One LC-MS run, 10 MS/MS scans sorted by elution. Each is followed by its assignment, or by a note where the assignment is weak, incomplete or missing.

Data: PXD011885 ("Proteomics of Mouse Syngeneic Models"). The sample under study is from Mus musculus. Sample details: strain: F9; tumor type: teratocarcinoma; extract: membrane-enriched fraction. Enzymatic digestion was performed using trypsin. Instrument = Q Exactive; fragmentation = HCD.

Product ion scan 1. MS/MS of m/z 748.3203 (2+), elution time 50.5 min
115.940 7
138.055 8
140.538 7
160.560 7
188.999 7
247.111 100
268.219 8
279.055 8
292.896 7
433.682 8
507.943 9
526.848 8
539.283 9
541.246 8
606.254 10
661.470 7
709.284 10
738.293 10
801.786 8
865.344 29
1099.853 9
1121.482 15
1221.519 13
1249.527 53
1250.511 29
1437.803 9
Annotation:
247.111 y2
606.254 b5
865.344 b7
1121.482 b9
1249.527 b10
What it could be:
  RGTMC[Carbamidomethyl]MQQQQPM (probable, 85%)

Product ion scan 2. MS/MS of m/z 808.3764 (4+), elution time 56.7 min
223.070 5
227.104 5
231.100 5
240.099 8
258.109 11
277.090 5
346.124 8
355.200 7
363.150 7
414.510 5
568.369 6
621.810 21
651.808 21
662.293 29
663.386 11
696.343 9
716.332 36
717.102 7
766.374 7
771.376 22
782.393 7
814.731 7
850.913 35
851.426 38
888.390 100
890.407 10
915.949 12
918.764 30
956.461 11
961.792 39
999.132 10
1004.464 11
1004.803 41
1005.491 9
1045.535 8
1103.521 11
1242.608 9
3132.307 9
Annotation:
662.293 y5
888.390 y7
1103.521 y9
651.808 y12^2
716.332 y13^2
850.913 y16^2
771.376 y21^3
961.792 y26^3
1004.803 y27^3
346.124 b3
890.407 b16-18^2
227.104 internal EP
231.100 internal TE
240.099 internal EQ-18
258.109 internal EQ
355.200 internal PEK
What it could be:
  SEEQGQQ[Deamidated]EPEKQEGLVEGAASKPEPC[Carbamidomethyl]TER selected as M+2 (outside chance, 20%)
  SEEQGQ[Deamidated]QEPEKQEGLVEGAASKPEPC[Carbamidomethyl]TER selected as M+2 (outside chance, 20%)
  SEEQGQQEPEKQ[Deamidated]EGLVEGAASKPEPC[Carbamidomethyl]TER selected as M+2 (outside chance, 20%)
  SEEQGQQEPEKQEGLVEGAASKPEPC[Carbamidomethyl]TER selected as M+3 (outside chance, 15%)

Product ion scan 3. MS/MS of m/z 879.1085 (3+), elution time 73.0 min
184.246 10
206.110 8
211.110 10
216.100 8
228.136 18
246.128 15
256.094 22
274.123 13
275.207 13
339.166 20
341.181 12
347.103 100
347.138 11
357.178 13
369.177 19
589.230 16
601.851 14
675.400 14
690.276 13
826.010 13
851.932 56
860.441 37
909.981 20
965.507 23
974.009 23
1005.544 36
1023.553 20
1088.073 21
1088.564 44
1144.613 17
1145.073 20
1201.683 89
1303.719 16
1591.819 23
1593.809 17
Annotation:
275.207 y2
675.400 y6
1005.544 y9
1201.683 y11
1591.819 y15
860.441 y16^2
909.981 y17^2
974.009 y18^2
1023.553 y19^2
1088.073 y20^2
1144.613 y21^2
347.103 b3
589.230 b5
851.932 y16-17^2
965.507 y18-17^2
216.100 internal QS
228.136 internal VQ
246.128 internal C[Carbamidomethyl]I-28
274.123 internal C[Carbamidomethyl]I
339.166 internal EVQ-18
357.178 internal EVQ
What it could be:
  ADC[Carbamidomethyl]IEVQVQSSDTPVTQTTEAVKK selected as M+1 (probable, 90%)

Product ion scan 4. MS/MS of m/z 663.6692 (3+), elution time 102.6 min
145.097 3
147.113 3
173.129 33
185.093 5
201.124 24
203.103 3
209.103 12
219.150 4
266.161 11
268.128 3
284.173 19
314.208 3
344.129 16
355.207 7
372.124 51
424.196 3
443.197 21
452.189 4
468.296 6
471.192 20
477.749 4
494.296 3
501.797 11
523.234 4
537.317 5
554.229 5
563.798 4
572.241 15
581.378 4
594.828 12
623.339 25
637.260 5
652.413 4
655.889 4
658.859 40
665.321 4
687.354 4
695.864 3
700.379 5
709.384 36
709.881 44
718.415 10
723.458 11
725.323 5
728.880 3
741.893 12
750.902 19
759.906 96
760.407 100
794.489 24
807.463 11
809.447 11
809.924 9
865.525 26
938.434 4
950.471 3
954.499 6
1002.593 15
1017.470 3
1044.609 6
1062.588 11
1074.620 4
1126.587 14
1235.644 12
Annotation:
147.113 y1
284.173 y2
355.207 y3
468.296 y4
581.378 y5
652.413 y6
723.458 y7
794.489 y8
865.525 y9
1002.593 y10
501.797 y10^2
537.317 y11^2
594.828 y12^2
623.339 y13^2
658.859 y14^2
709.384 y15^2
759.906 y16^2
809.447 y17^2
372.124 b3
471.192 b4
572.241 b5
266.161 y2-18
700.379 y15-18^2
750.902 y16-18^2
554.229 b5-18
344.129 a3
443.197 a4
173.129 internal VT-28
185.093 internal TT-18
201.124 internal VT
203.103 internal TT
209.103 internal AH
314.208 internal LVT
709.881 y15^2 iso1
760.407 y16^2 iso1
What it could be:
  C[Pyro-carbamidomethyl]DLVTTAGDAHAAAALLAHK (favoured, 70%)

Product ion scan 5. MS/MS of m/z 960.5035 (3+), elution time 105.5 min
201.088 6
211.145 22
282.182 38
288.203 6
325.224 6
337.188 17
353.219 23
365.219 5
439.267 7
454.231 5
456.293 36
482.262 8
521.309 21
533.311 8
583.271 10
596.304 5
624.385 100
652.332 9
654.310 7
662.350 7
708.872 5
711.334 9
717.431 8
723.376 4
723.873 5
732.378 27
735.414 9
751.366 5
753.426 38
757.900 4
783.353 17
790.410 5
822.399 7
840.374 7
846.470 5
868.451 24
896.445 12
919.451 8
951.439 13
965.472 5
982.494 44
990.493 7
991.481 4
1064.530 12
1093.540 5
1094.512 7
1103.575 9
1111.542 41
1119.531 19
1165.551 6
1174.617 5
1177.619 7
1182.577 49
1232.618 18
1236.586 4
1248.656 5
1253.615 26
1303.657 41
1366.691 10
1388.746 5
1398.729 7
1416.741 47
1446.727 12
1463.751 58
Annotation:
288.203 y2
456.293 y4
624.385 y6
753.426 y7
868.451 y8
982.494 y9
1111.542 y10
1182.577 y11
1253.615 y12
1366.691 y13
1463.751 y14
732.378 y14^2
282.182 b3
353.219 b4
521.309 b6
717.431 b8
846.470 b9
1103.575 b11
1174.617 b12
1303.657 b13
1416.741 b14
439.267 y4-17
735.414 y7-18
965.472 y9-17
1094.512 y10-17
1165.551 y11-17
1236.586 y12-17
1446.727 y14-17
723.376 y14-18^2
723.873 y14-17^2
1398.729 b14-18
325.224 a4
1388.746 a14
201.088 internal EA
211.145 internal LP
337.188 internal APAP
365.219 internal PAPV
454.231 internal PVEQ
482.262 internal PLAAE
533.311 internal PAPAPV
583.271 internal PVEQE
596.304 internal PLAAEN
654.310 internal PVEQEA
What it could be:
  LAPAPAPVEQEAELPLAAENDEPAPALR (secure, 98%)

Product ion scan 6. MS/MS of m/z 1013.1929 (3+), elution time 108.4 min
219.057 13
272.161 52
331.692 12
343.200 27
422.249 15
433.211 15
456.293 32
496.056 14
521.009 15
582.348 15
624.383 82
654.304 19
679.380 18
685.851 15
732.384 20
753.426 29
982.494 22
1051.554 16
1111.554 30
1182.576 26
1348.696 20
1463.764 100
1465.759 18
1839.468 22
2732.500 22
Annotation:
456.293 y4
624.383 y6
753.426 y7
982.494 y9
1111.554 y10
1182.576 y11
1463.764 y14
732.384 y14^2
272.161 b3
343.200 b4
679.380 b8
1348.696 y13-18
What it could be:
  SALAPAPAPVEQEAELPLAAENDEPAPALR (probable, 90%)

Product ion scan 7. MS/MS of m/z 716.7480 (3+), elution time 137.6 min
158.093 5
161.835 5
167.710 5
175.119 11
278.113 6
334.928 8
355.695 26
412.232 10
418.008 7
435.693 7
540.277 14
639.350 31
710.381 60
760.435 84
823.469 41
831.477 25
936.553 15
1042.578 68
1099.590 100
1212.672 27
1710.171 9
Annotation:
175.119 y1
760.435 y6
831.477 y7
1042.578 y9
1099.590 y10
1212.672 y11
540.277 b7
639.350 b8
710.381 b9
823.469 b10
936.553 b11
158.093 y1-17
What it could be:
  PTGGVGAVALLIGPNAPLIFDR (probable, 90%)

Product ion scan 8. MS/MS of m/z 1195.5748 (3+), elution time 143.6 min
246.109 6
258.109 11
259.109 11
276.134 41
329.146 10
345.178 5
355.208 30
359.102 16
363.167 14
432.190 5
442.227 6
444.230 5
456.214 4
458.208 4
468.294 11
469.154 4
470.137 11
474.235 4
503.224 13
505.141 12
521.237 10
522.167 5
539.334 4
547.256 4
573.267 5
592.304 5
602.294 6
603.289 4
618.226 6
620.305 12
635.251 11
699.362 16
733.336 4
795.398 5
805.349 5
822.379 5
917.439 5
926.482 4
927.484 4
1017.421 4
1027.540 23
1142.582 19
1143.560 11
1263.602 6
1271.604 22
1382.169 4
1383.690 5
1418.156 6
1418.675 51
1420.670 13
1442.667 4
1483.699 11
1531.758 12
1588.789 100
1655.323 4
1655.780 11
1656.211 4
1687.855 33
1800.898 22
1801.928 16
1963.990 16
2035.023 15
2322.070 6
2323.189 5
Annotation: nothing assigned
What it could be: no peptide assigned

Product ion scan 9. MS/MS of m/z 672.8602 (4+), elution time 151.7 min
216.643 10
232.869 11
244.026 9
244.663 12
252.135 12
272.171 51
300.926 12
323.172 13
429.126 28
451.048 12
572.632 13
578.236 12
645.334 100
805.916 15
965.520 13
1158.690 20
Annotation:
272.171 y2
645.334 y5
323.172 y5^2
252.135 b3
965.520 b18^2
What it could be:
  GPPIVLEATLHLAEIEDMLPFEPR selected as M+1 (uncertain, 60%)

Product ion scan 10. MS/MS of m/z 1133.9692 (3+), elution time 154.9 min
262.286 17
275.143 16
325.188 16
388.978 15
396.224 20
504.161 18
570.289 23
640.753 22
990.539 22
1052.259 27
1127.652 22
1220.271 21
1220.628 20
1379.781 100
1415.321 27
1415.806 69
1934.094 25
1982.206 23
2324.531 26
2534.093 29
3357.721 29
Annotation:
1127.652 y11
1934.094 y18
1379.781 y26^2
1415.321 y27^2
570.289 b6
325.188 internal PQV
396.224 internal PQVA
What it could be:
  ASSPQVAPQSLNTALLQTLTHLGDISTVLGPLR selected as M+1 (uncertain, 60%)